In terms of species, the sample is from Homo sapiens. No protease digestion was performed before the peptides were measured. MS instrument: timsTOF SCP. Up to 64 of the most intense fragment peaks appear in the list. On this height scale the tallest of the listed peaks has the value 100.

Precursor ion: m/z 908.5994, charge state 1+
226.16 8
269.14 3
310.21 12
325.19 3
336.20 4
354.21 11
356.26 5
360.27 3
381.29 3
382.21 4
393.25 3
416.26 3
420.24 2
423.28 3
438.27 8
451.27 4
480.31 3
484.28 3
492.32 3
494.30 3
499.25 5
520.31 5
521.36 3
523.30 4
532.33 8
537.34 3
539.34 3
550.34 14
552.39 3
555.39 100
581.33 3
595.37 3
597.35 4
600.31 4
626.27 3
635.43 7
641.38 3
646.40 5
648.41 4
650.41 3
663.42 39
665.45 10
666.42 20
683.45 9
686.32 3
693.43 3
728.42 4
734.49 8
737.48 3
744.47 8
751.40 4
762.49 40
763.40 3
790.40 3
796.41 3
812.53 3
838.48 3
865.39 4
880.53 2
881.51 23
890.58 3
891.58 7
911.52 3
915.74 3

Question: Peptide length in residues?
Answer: Peptide length = 8 residues.

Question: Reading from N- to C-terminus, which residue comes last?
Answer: Lysine, written K.

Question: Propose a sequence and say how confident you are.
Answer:
  PKQPVIVK	99%

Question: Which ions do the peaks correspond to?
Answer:
* 555.39 = y5+
* 683.45 = y6+
* 226.16 = b2+
* 354.21 = b3+
* 451.27 = b4+
* 550.34 = b5+
* 663.42 = b6+
* 762.49 = b7+
* 666.42 = y6-NH3+
* 532.33 = b5-H2O+
* 646.40 = b6-NH3+
* 744.47 = b7-H2O+
* 635.43 = a6+
* 734.49 = a7+
* 890.58 = parent-H2O+
* 891.58 = parent-NH3+
* 310.21 = internal PVI
* 325.19 = internal QPV
* 438.27 = internal QPVI

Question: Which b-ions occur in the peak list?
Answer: b2, b3, b4, b5, b6 and b7.